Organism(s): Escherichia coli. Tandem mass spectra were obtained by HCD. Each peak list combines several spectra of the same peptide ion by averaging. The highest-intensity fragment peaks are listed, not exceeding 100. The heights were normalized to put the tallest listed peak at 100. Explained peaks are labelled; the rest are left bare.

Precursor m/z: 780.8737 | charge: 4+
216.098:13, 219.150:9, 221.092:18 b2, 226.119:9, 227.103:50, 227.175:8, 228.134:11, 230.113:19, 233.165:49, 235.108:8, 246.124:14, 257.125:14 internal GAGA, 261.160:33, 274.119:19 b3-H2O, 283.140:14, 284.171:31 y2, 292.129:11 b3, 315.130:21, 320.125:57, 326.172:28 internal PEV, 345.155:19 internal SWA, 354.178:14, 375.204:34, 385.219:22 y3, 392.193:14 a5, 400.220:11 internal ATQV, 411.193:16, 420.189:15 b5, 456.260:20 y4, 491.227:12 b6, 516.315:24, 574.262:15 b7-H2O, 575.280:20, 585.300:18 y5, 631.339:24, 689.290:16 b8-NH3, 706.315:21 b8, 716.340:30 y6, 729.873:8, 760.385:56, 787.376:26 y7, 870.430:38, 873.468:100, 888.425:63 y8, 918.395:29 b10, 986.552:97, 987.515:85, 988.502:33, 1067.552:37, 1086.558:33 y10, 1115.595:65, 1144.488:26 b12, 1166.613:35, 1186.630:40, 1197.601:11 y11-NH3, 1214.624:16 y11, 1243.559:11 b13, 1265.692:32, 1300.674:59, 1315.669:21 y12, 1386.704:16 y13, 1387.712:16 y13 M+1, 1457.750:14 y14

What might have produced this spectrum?
1. YGAGAATNPDPEVFSWAATQVVTAMEATHK (near certain, 99%)